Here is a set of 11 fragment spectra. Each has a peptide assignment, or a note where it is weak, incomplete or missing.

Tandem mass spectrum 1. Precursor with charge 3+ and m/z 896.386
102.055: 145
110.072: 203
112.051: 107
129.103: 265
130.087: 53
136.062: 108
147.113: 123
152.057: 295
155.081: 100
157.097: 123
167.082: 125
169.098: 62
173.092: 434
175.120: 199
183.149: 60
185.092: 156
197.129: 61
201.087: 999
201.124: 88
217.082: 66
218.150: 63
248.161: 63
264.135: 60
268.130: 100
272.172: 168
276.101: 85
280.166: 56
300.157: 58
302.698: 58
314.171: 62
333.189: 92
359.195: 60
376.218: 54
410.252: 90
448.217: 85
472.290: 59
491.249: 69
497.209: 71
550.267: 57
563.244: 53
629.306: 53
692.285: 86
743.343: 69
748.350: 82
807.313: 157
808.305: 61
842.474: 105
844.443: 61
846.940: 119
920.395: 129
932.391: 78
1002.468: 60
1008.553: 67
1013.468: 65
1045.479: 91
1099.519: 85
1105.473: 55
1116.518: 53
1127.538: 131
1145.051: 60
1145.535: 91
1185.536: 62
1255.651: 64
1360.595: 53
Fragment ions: 175.120 [y1], 333.189 [y3], 448.217 [y4], 563.244 [y5], 692.285 [y6], 807.313 [y7], 920.395 [y8], 1105.473 [y10], 410.252 [b4-H2O], 300.157 [b6-NH3^2], 497.209 [b9-H2O^2], 102.055 [immonium E]
Suggested sequence: RASLSTNNS[Phospho]ELAEENAIDEDDSAR [50%]; RAS[Phospho]LSTNNSELAEENAIDEDDSAR [20%]; RASLS[Phospho]TNNSELAEENAIDEDDSAR [10%]; other [20%]
The doubt is over which residue is modified.
Measured neutral mass: 2686.136 Da

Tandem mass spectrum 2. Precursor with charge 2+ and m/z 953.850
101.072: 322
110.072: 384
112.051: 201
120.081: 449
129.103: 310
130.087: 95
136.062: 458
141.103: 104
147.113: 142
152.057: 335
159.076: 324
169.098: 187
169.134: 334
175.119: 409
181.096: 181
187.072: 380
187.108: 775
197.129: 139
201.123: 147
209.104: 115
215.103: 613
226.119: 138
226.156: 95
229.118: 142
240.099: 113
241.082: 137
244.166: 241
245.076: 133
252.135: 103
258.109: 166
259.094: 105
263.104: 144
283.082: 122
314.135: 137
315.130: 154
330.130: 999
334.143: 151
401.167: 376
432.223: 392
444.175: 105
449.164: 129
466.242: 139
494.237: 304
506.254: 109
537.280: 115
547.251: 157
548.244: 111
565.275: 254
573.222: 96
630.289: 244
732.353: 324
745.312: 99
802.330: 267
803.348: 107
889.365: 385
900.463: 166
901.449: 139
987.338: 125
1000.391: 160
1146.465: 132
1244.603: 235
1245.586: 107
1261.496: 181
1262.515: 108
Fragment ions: 175.119 [y1], 432.223 [y3], 547.251 [y4], 987.338 [y8], 215.103 [b2], 330.130 [b3], 401.167 [b4], 548.244 [b5], 630.289 [y5-H3PO4], 745.312 [y6-H3PO4], 802.330 [y7-H3PO4], 889.365 [y8-H3PO4], 1146.465 [y10-H3PO4], 1261.496 [y11-H3PO4], 187.108 [a2], 334.143 [DAF internal], 449.164 [DAFD internal], 101.072 [immonium Q], 120.081 [immonium F]
Suggested sequence: DVDAFDEQSGDT[Phospho]DQER [99%]
Theoretical neutral mass: 1905.6902 Da; Intensity explained: 43%; Measured neutral mass: 1905.685 Da

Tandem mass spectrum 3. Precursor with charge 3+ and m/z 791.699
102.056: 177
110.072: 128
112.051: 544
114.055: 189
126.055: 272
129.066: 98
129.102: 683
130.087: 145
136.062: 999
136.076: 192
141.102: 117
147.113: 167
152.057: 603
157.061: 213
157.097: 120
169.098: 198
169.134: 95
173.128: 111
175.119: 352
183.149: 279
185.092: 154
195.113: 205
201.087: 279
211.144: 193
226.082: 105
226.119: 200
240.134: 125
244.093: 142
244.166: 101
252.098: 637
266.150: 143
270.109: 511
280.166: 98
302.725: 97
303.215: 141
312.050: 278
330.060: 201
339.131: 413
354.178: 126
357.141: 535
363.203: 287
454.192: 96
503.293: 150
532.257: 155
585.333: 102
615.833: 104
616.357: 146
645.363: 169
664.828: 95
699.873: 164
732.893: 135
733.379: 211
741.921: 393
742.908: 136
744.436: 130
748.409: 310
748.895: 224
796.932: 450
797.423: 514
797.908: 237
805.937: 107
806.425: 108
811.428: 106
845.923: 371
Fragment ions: 147.113 [y1], 645.363 [y6], 114.055 [b1], 201.087 [b2], 129.102 [y1-H2O], 130.087 [y1-NH3], 811.428 [y8-H3PO4], 664.828 [y12-H3PO4^2], 845.923 [y16-H3PO4^2], 270.109 [b3-H2O], 357.141 [b4-H2O], 454.192 [b5-H2O], 102.056 [immonium E]
Suggested sequence: [Acetyl]-ASSSPLPPPAPPRS[Phospho]PS[Phospho]PSGEKK [80%]; other [20%]
Measured neutral mass: 2372.075 Da

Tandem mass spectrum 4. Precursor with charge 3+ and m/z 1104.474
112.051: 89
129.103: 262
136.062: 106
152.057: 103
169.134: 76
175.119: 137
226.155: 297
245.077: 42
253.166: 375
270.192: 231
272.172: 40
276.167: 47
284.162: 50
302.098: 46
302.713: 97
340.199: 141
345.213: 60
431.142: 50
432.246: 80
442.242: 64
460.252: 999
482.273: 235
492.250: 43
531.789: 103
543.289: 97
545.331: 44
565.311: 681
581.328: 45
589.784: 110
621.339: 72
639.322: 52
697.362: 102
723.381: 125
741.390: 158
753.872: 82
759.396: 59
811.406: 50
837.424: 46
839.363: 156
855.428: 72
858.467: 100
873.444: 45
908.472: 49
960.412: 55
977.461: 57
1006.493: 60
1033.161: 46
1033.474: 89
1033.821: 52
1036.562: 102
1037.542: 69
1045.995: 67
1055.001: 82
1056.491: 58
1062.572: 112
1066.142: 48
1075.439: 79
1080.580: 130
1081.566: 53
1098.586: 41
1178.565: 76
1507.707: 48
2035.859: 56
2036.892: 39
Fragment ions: 175.119 [y1], 276.167 [y2], 460.252 [y4], 839.363 [y7], 1178.565 [y10], 589.784 [y10^2], 639.322 [y11^2], 1507.707 [y13], 270.192 [b2], 482.273 [b4], 960.412 [b8], 1075.439 [b9], 442.242 [y4-H2O], 543.289 [y5-H3PO4], 741.390 [y7-H3PO4], 855.428 [y8-H3PO4], 1080.580 [y10-H3PO4], 253.166 [b2-NH3], 565.311 [b5-H3PO4], 977.461 [b9-H3PO4], 2035.859 [b19-H3PO4], 226.155 [PK internal], 245.077 [DE internal], 302.098 [ADD internal], 340.199 [PKN internal], 431.142 [EADD internal]
Suggested sequence: IRPDT[Phospho]PEADVEADDEADDVPKNPTT[Phospho]PSTR [95%]
Theoretical neutral mass: 3310.3916 Da; Intensity explained: 61%; Measured neutral mass: 3310.400 Da

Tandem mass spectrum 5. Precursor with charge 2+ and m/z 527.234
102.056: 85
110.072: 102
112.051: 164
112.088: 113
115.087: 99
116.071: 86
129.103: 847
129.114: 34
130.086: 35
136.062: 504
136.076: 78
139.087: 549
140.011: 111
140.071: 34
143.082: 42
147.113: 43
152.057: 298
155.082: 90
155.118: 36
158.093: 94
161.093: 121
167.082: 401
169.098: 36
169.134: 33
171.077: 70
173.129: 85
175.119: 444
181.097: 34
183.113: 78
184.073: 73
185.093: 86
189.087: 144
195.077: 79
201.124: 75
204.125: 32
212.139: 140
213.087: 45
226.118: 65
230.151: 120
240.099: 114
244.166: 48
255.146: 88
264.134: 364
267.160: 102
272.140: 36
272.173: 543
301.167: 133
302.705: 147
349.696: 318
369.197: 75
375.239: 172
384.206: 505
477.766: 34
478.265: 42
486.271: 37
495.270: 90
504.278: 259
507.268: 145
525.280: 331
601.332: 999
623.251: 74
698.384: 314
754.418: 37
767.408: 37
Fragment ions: 175.119 [y1], 375.239 [y3], 504.278 [y4], 601.332 [y5], 301.167 [y5^2], 698.384 [y6], 349.696 [y6^2], 189.087 [b2], 158.093 [y1-NH3], 486.271 [y4-H2O], 767.408 [y7-H3PO4], 384.206 [y7-H3PO4^2], 171.077 [b2-H2O], 161.093 [a2], 102.056 [immonium E], 112.088 [immonium R-NH3], 129.114 [immonium R]
Suggested sequence: TSS[Phospho]PPESLR [98%]
Theoretical neutral mass: 1052.4540 Da; Intensity explained: 36%; Measured neutral mass: 1052.453 Da

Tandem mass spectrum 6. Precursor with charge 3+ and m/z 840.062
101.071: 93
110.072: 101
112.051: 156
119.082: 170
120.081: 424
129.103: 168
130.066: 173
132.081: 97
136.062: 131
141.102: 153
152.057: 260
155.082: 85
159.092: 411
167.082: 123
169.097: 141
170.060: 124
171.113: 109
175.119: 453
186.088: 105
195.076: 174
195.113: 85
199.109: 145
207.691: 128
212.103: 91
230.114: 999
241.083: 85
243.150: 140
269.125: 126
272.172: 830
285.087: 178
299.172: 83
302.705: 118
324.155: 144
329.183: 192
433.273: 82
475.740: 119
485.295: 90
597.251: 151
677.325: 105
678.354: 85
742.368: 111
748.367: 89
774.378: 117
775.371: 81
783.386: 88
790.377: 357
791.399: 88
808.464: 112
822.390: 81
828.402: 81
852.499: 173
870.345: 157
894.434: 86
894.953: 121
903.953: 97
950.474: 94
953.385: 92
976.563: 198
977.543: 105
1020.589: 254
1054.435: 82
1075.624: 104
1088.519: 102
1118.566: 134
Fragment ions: 175.119 [y1], 272.172 [y2], 950.474 [y8], 475.740 [y8^2], 1118.566 [y10], 230.114 [b2], 329.183 [b3], 852.499 [y8-H3PO4], 1020.589 [y10-H3PO4], 212.103 [b2-H2O], 324.155 [PPE internal], 597.251 [PPETGD internal], 101.071 [immonium Q]
Suggested sequence: TQVPPETGDSADTTPAPTIVTS[Phospho]PR [65%]; TQVPPETGDSADTTPAPTIVT[Phospho]SPR [10%]; TQVPPETGDSADTTPAPT[Phospho]IVTSPR [10%]
The doubt is over which residue is modified.
Measured neutral mass: 2517.164 Da

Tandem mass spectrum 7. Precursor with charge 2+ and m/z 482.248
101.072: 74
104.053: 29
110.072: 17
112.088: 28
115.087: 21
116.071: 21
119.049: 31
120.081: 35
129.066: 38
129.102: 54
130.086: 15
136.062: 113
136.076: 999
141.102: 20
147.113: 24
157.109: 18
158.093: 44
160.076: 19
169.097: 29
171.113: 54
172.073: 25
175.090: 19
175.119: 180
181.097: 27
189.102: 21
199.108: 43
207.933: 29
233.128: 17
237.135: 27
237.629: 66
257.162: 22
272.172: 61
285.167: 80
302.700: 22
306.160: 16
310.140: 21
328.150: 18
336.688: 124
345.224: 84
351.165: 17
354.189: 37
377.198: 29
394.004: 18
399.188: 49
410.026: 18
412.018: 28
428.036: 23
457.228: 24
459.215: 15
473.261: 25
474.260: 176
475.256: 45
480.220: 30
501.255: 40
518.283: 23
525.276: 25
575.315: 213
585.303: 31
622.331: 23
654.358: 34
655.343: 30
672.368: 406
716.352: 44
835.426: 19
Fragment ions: 175.119 [y1], 345.224 [y3], 575.315 [y5], 672.368 [y6], 336.688 [y6^2], 835.426 [y7], 129.066 [b2], 157.109 [y1-H2O], 158.093 [y1-NH3], 257.162 [y2-NH3], 654.358 [y6-H2O], 655.343 [y6-NH3], 101.072 [a2], 171.113 [AV internal], 181.097 [PT-H2O internal], 199.108 [PT internal], 310.140 [PTE-H2O internal], 328.150 [PTE internal], 399.188 [PTEA internal], 112.088 [immonium R-NH3], 136.076 [immonium Y]
Suggested sequence: GAYPTEAVR [99%]
Theoretical neutral mass: 962.4821 Da; Intensity explained: 63%; Measured neutral mass: 962.481 Da

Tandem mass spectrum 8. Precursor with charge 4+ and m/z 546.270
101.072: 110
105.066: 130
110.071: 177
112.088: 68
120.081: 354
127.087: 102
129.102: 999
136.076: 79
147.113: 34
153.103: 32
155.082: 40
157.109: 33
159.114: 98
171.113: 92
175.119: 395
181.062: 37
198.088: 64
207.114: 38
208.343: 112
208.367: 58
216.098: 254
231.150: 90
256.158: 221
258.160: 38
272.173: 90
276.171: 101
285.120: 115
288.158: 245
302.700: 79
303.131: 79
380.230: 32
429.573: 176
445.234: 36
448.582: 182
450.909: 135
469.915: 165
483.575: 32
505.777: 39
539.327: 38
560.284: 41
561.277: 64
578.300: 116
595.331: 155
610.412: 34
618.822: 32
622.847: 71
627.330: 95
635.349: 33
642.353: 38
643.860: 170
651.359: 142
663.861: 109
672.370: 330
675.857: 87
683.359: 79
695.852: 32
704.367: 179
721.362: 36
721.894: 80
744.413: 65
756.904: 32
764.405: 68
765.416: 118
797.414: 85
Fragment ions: 175.119 [y1], 288.158 [y4^2], 276.171 [b2], 578.300 [b5], 157.109 [y1-H2O], 256.158 [y4-CH4SO^2], 627.330 [y11-H3PO4^2], 675.857 [y12-H3PO4^2], 704.367 [y13-H3PO4^2], 797.414 [y15-H3PO4^2], 258.160 [b2-H2O], 560.284 [b5-H2O], 285.120 [SQS-H2O internal], 303.131 [SQS internal], 101.072 [immonium Q], 112.088 [immonium R-NH3], 120.081 [immonium F]
Suggested sequence: KFSQSVGPGAVRPES[Phospho]PM[Oxidation]RR [90%]
Theoretical neutral mass: 2181.0514 Da; Intensity explained: 32%; Measured neutral mass: 2181.051 Da

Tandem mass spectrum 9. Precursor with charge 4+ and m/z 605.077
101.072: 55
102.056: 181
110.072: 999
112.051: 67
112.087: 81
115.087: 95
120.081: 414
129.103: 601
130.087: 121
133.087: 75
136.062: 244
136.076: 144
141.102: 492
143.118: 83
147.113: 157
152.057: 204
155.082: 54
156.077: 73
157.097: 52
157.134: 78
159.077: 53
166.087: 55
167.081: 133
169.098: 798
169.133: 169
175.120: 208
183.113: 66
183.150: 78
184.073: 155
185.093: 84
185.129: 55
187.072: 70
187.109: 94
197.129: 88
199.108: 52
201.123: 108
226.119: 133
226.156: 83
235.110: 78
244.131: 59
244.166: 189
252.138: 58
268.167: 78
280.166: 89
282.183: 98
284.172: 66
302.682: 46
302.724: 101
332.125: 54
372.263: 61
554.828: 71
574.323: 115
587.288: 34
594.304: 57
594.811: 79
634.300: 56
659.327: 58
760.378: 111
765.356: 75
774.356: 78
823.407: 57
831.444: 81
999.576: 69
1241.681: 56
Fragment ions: 147.113 [y1], 244.166 [y2], 372.263 [y3], 574.323 [y5], 1241.681 [y12], 169.098 [b2], 268.167 [b3], 129.103 [y1-H2O], 130.087 [y1-NH3], 226.156 [y2-H2O], 141.102 [a2], 282.183 [PAL internal], 102.056 [immonium E], 110.072 [immonium H]
Suggested sequence: APVPALLS[Phospho]PLHPSLLAGESDKPK [85%]; other [15%]
Theoretical neutral mass: 2416.2767 Da; Intensity explained: 46%; Measured neutral mass: 2416.279 Da

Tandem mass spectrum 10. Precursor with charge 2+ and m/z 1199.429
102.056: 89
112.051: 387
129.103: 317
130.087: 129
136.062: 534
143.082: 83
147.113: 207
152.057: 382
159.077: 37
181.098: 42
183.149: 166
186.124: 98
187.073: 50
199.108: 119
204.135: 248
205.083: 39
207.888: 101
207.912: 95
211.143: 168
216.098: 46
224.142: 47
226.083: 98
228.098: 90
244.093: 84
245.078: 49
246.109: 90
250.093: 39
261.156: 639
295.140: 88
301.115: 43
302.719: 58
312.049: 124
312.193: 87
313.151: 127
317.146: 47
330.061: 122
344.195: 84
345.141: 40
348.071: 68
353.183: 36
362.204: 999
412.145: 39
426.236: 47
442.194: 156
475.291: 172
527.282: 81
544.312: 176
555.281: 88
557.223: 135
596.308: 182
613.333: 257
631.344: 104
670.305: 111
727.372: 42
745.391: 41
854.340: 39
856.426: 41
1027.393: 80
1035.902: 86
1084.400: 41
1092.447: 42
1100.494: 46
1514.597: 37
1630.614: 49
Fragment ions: 147.113 [y1], 204.135 [y2], 261.156 [y3], 362.204 [y4], 475.291 [y5], 211.143 [b2], 312.193 [b3], 426.236 [b4], 555.281 [b5], 670.305 [b6], 129.103 [y1-H2O], 130.087 [y1-NH3], 186.124 [y2-H2O], 344.195 [y4-H2O], 544.312 [y6-H3PO4], 631.344 [y7-H3PO4], 745.391 [y8-H3PO4], 1084.400 [b10-H3PO4], 183.149 [a2], 527.282 [a5], 159.077 [TG internal], 181.098 [PT-H2O internal], 199.108 [PT internal], 216.098 [TN internal], 226.083 [NE-H2O internal], 244.093 [NE internal], 245.078 [ED internal], 295.140 [PTN-H2O internal], 313.151 [PTN internal], 345.141 [TNE internal], 442.194 [PTNE internal], 557.223 [PTNED internal], 102.056 [immonium E]
Suggested sequence: IPTNEDS[Phospho]DDDEDENSS[Phospho]ITGGK [70%]; IPTNEDS[Phospho]DDDEDENS[Phospho]SITGGK [25%]
The doubt is over which residue is modified.
Measured neutral mass: 2396.843 Da

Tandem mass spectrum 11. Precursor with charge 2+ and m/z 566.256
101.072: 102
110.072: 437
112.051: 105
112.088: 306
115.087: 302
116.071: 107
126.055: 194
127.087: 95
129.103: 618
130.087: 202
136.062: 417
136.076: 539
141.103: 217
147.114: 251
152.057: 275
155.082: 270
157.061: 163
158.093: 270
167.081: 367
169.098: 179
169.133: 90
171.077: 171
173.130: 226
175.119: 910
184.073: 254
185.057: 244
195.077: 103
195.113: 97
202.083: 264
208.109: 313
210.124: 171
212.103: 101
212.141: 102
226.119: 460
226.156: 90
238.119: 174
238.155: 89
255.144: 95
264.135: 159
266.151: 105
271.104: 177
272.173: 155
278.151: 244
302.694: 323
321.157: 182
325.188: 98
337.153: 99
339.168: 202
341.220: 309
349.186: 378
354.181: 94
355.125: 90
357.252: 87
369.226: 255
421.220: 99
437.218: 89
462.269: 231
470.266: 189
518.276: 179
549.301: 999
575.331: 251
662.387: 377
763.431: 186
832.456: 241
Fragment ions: 175.119 [y1], 349.186 [y3], 462.269 [y4], 549.301 [y5], 662.387 [y6], 763.431 [y7], 202.083 [b2], 158.093 [y1-NH3], 266.151 [y5-H2O^2], 832.456 [y8-H3PO4], 184.073 [b2-H2O], 185.057 [b2-NH3], 271.104 [b3-H3PO4], 112.088 [immonium R-NH3]
Suggested sequence: SNS[Phospho]TLSLSSR [95%]
Theoretical neutral mass: 1130.4969 Da; Intensity explained: 33%; Measured neutral mass: 1130.497 Da

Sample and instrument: The analysed material came from Neurospora crassa. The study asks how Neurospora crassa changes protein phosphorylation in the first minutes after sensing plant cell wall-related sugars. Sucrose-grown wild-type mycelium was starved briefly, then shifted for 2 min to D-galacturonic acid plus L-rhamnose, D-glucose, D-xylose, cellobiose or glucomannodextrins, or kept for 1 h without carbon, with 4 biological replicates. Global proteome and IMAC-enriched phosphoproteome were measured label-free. Peptides were produced with trypsin as the protease. Measured on Q Exactive.